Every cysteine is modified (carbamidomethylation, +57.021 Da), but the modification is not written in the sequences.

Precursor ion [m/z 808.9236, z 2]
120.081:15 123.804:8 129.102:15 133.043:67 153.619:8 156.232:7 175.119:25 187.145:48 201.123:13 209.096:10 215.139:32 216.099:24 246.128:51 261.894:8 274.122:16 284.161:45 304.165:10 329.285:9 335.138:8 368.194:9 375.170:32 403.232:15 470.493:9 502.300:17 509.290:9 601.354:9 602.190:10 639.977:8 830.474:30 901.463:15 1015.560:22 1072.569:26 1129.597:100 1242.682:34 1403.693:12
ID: TLCIGGGQGTAVVVER (99%)
Modified residues: only the fixed ones
Chemical formula: C67H117N21O23S
Theoretical neutral mass: 1615.8352 Da
Precursor mass error: -1.6 ppm
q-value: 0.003
Peptide ends: one end was not made by the enzyme
Stretches of unproven order: T1-L2, G7-Q8, G9-V12
Peaks accounted for: {"y12": 1129.597, "imm C(cam)": 133.043, "LC-CO internal": 246.128, "a2": 187.145, "y13": 1242.682, "b2": 215.139, "b3": 375.170, "y8": 830.474, "y11": 1072.569, "y1": 175.119, "y10": 1015.560, "y4": 502.300, "LC internal": 274.122, "y3": 403.232, "y2": 304.165}

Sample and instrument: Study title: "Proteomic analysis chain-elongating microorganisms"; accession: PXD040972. Experimental condition: organism: Clostridium kluyveri-dominated enrichment culture; material: cell pellet; medium: mineral medium. The digest was prepared with trypsin. Measured on Q Exactive (HCD).